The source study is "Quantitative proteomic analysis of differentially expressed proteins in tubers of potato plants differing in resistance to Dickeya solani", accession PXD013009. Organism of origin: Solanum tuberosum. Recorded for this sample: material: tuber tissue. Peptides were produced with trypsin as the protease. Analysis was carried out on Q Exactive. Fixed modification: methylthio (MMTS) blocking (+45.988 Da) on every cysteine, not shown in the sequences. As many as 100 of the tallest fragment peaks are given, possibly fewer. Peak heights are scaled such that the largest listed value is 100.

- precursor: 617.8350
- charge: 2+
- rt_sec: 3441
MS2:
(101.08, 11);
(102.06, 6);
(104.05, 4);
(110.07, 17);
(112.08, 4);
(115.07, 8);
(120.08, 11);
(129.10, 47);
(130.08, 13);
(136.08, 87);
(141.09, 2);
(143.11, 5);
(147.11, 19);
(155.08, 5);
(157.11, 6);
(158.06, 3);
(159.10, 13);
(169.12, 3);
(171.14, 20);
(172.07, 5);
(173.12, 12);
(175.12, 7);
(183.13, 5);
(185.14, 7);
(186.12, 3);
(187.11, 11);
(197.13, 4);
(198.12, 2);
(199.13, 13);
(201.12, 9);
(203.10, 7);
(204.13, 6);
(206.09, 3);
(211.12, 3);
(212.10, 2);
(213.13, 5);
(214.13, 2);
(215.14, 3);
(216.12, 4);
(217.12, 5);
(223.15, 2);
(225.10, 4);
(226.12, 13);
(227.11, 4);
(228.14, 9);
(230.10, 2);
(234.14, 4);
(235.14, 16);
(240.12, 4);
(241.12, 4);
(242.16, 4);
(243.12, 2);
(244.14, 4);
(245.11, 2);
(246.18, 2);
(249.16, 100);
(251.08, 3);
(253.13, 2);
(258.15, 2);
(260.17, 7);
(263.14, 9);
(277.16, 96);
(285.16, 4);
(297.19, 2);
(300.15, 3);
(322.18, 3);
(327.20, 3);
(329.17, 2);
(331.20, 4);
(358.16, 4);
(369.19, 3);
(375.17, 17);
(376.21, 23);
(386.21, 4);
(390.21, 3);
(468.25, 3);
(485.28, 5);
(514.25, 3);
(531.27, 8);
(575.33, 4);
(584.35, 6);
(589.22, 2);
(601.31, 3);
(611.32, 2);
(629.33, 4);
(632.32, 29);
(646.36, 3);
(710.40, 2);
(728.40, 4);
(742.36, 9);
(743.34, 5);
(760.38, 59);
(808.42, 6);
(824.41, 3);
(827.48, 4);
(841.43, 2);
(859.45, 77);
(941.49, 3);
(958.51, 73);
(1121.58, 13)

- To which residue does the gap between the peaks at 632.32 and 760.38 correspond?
  A residue mass of 128.06, that of glutamine (Q), matches the observed gap of 128.06.

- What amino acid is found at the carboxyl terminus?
  Methionine (M)

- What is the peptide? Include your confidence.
  #1 IYVVQTRPQM [0.99]

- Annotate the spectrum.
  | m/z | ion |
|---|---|
| 104.05 | M immonium |
| 136.08 | Y immonium |
| 228.14 | internal-VQ |
| 249.16 | a2 |
| 258.15 | internal-TR |
| 263.14 | internal-YV |
| 277.16 | b2 |
| 375.17 | y3 |
| 386.21 | internal-QTR |
| 485.28 | internal-VQTR |
| 514.25 | y4-NH3 |
| 531.27 | y4 |
| 632.32 | y5 |
| 743.34 | y6-NH3 |
| 760.38 | y6 |
| 841.43 | y7-H2O |
| 859.45 | y7 |
| 941.49 | y8-NH3 |
| 958.51 | y8 |
| 1121.58 | y9 |

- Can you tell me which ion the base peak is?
  The peak at m/z 249.16 comes from a2, that is, the first 2 residues (IY), charge 1+, minus CO.

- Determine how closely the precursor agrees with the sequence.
  By calculation the m/z is 617.8343, which means an error of +1.2 ppm.

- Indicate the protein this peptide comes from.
  Alpha-glucan water dikinase, chloroplastic (R1, Q9AWA5), residues 1455 to 1464; it is shared, with other genes numbering 2.

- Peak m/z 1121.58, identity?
  Ion y9 is the peak at m/z 1121.58: the last 9 residues (YVVQTRPQM), charge 1+.